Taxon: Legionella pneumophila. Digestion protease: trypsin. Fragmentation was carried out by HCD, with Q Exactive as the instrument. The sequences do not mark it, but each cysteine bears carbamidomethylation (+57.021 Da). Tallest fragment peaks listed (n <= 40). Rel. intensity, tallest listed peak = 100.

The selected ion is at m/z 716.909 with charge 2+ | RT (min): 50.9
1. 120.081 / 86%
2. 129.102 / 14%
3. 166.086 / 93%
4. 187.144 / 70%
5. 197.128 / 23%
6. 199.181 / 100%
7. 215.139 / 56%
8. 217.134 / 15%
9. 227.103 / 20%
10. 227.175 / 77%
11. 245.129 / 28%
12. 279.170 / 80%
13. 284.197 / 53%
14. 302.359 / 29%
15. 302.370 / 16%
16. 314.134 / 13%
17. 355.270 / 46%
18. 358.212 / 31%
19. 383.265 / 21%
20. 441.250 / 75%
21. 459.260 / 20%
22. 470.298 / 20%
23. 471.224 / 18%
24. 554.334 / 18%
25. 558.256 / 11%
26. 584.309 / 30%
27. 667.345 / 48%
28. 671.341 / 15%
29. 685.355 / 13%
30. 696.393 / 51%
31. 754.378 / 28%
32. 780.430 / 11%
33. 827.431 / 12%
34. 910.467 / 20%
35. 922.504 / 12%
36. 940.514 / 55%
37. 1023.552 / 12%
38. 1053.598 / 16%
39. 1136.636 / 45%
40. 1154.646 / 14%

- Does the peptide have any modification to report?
  No.

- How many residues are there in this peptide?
  Peptide length = 13 residues.

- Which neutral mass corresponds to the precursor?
  1431.803 Da, which is the difference m/z − 1.00728 multiplied by 2.

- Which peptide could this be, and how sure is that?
  1) LLGVSPEPFLTLF (99%)

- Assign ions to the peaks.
  120.081 imm. F, 166.086 y1, 187.144 int. LT-CO, 197.128 int. LT-H2O, 199.181 a2, 215.139 int. LT, 217.134 int. PF-CO, 227.103 int. PE, 227.175 b2, 245.129 int. PF, 279.170 y2, 284.197 b3, 314.134 int. SPE, 355.270 a4, 358.212 int. PFL, 383.265 b4, 459.260 int. PFLT, 470.298 b5, 471.224 int. PEPF, 584.309 int. PEPFL, 685.355 int. PEPFLT, 696.393 b7, 922.504 b9-H2O, 940.514 b9, 1053.598 b10, 1136.636 b11-H2O, 1154.646 b11

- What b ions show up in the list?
  b2, b3, b4, b5, b7, b9, b10 and b11.